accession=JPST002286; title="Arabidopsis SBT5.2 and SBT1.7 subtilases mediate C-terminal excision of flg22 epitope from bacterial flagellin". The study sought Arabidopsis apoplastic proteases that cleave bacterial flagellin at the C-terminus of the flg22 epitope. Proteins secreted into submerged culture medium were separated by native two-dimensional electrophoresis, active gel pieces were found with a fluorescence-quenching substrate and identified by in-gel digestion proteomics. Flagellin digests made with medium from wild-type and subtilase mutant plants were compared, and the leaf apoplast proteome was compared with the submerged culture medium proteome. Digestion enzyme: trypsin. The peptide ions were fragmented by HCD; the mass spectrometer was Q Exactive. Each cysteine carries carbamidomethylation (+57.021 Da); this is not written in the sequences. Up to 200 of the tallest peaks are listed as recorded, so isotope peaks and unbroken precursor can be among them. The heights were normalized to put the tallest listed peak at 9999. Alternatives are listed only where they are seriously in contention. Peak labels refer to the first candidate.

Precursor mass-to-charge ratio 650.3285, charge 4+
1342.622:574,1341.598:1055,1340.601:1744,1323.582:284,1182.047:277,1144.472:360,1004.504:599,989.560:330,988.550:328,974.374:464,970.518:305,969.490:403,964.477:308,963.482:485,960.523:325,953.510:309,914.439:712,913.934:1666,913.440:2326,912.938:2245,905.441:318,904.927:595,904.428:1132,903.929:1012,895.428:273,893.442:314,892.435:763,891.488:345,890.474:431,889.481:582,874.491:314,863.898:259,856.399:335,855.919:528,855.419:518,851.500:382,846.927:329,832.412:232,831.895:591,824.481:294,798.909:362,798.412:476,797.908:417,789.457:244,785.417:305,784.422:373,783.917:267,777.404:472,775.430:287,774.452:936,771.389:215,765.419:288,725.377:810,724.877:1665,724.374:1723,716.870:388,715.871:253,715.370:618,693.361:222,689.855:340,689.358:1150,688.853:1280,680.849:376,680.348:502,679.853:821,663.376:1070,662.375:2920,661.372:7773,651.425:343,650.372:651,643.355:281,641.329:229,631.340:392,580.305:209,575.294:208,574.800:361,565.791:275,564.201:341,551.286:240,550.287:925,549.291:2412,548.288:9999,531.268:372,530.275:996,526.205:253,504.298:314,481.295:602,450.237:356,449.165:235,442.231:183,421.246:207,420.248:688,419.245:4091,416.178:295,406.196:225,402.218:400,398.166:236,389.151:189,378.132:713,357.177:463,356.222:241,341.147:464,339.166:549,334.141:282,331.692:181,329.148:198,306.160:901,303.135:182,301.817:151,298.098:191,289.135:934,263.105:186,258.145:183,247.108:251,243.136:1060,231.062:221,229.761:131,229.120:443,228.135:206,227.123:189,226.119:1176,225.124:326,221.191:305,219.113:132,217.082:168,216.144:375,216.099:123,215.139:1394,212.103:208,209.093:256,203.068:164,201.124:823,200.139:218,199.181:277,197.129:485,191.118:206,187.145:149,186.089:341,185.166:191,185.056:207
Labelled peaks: 306.16 is y2, 419.25 is y3, 548.29 is y4, 661.37 is y5, 774.45 is y6, 889.48 is y7, 1004.50 is y8, 243.14 is b2, 357.18 is b3, 851.50 is b8, 988.55 is b9, 574.80 is b10 2+, 631.34 is b11 2+, 688.85 is b12 2+, 724.37 is b13 2+, 797.91 is b14 2+, 855.42 is b15 2+, 912.94 is b16 2+, 289.14 is y2-NH3, 402.22 is y3-NH3, 530.28 is y4-H2O, 531.27 is y4-NH3, 643.36 is y5-H2O, 716.87 is y12-H2O 2+, 225.12 is b2-H2O, 339.17 is b3-H2O, 565.79 is b10-H2O 2+, 679.85 is b12-H2O 2+, 715.37 is b13-H2O 2+, 903.93 is b16-H2O 2+, 215.14 is a2, 191.12 is internal-AF-CO, 197.13 is internal-PV, 200.14 is internal-LN-CO, 201.12 is internal-ID-CO, 203.07 is internal-DD-CO, 219.11 is internal-AF, 228.14 is internal-LN, 229.12 is internal-ID, 231.06 is internal-DD, 263.11 is internal-FD, 298.10 is internal-HC, 334.14 is internal-DAF, 378.13 is internal-FDD, 389.15 is internal-CID, 449.17 is internal-DAFD, 526.21 is internal-HCID, 216.14 is a2 isotope, 420.25 is y3 isotope, 549.29 is y4 isotope, 662.38 is y5 isotope, 663.38 is y5 2nd isotope, 689.36 is b12 2+ isotope, 689.86 is b12 2+ 2nd isotope, 715.87 is b13-H2O 2+ isotope, 724.88 is b13 2+ isotope, 725.38 is b13 2+ 2nd isotope, 798.41 is b14 2+ isotope, 798.91 is b14 2+ 2nd isotope, 855.92 is b15 2+ isotope, 904.43 is b16-H2O 2+ isotope, 904.93 is b16-H2O 2+ 2nd isotope, 913.44 is b16 2+ isotope, 913.93 is b16 2+ 2nd isotope, 914.44 is b16 2+ 3rd isotope, 989.56 is b9 isotope
Putative IDs:
- ELNKPVAVHCIDAFDDLLEIMR (prob. 90%)
Formula: C114H184N30O35S2
Share of listed intensity explained: 72%
Backbone bonds with an ion: 15 of 21
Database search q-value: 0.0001
Precursor neutral mass: 2597.285 Da